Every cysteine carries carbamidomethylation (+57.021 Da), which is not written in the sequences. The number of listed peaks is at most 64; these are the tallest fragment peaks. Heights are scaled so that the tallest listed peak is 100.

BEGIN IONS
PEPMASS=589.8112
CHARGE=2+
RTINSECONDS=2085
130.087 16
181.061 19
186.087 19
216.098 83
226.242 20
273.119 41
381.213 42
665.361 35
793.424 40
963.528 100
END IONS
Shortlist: {"SQGLQNAVAYK": "very high, 99%"}
Elemental formula: C51H83N15O17
Calculated mass: 1177.6091 Da
Matched intensity: 91%
Protein match: Nebulin-related-anchoring protein (Nrap, Q80XB4)
Protein positions: 739-749
Order taken from the database: S1-Q2, N6-V8, A9-K11
Peak identities: 963.528 (y9) | 216.098 (b2) | 381.213 (y3) | 273.119 (b3) | 793.424 (y7) | 665.361 (y6) | 186.087 (internal QG) | 130.087 (y1-NH3)

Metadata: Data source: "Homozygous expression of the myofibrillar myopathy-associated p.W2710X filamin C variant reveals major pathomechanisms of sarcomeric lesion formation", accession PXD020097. The biological material was derived from Mus musculus. The peptides come from proteins digested with trypsin. Mass spectrometer: Q Exactive.